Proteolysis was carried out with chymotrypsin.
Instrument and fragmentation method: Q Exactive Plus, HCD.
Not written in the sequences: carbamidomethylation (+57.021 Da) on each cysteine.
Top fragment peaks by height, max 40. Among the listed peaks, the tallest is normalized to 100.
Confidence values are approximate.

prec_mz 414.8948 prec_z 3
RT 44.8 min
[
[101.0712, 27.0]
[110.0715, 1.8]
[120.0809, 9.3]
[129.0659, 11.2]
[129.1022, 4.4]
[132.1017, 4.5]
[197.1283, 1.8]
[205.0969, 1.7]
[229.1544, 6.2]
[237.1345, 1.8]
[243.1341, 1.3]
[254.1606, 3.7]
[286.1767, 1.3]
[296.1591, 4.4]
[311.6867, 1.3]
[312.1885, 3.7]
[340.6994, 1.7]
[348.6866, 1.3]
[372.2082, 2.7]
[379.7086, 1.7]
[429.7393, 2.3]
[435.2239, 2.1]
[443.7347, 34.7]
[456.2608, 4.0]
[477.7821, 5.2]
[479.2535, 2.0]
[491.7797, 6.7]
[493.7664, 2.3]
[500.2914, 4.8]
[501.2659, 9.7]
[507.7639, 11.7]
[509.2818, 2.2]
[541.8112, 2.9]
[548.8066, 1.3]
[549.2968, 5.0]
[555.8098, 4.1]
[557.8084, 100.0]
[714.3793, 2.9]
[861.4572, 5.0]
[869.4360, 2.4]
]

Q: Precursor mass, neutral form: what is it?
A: The expression (m/z − 1.00728) × 3 evaluates to 1241.663 Da.

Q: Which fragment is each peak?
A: 132.1017 is y1, 229.1544 is y2, 286.1767 is y3, 861.4572 is y9, 509.2818 is y10 2+, 557.8084 is y11 2+, 372.2082 is y11 3+, 129.0659 is b2, 443.7347 is b9 2+, 479.2535 is b10 2+, 507.7639 is b11 2+, 548.8066 is y11-H2O 2+, 549.2968 is y11-NH3 2+, 869.4360 is b9-NH3, 435.2239 is b9-NH3 2+, 101.0712 is a2, 205.0969 is FG internal, 254.1606 is PR internal, 120.0809 is imm. F

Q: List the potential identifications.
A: GAPRFGGSRAGPL
ID confidence: very strong, 99%